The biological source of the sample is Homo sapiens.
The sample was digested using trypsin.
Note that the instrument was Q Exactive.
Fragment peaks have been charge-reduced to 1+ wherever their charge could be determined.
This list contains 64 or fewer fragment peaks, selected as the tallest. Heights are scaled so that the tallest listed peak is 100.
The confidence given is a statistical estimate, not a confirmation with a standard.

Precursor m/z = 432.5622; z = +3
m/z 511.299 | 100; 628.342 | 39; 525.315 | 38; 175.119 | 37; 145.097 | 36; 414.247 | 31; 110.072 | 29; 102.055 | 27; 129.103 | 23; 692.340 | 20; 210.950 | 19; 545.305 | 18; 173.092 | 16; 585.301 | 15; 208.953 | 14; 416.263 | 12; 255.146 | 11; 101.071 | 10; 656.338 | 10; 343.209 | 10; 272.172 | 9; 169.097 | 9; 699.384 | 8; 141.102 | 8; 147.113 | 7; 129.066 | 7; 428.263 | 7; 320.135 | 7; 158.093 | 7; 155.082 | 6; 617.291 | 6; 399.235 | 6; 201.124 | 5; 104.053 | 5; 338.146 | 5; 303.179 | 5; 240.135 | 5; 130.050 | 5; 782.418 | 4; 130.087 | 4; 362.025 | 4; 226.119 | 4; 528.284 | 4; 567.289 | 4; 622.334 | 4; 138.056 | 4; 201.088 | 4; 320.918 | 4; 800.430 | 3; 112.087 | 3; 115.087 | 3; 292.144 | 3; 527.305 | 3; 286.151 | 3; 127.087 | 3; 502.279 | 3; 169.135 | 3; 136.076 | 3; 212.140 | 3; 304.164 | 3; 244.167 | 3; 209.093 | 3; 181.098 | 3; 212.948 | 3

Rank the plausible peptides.
KAAGAEGAEPAAPR
Est. probability: 99%

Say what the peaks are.
102.055 -> Imm-E; 112.087 -> Imm-R-NH3; 127.087 -> b3-H2O++; 158.093 -> y1-NH3; 175.119 -> y1; 240.135 -> int PAA; 255.146 -> y2-NH3; 272.172 -> y2; 343.209 -> y3; 399.235 -> b5; 414.247 -> y4; 511.299 -> y5; 528.284 -> b6; 567.289 -> b7-H2O; 585.301 -> b7; 622.334 -> y6-H2O; 628.342 -> a8; 656.338 -> b8

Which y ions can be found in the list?
y1, y2, y3, y4 and y5.

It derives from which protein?
Isoform 2 of NHS-like protein 3 (NHSL3, Q9P206-2), residues 49 to 62.

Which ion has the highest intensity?
The ion observed at m/z 511.299 is y5. It represents the last 5 residues (PAAPR), charge 1+.

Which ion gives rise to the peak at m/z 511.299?
m/z 511.299 is y5: the last 5 residues (PAAPR), charge 1+.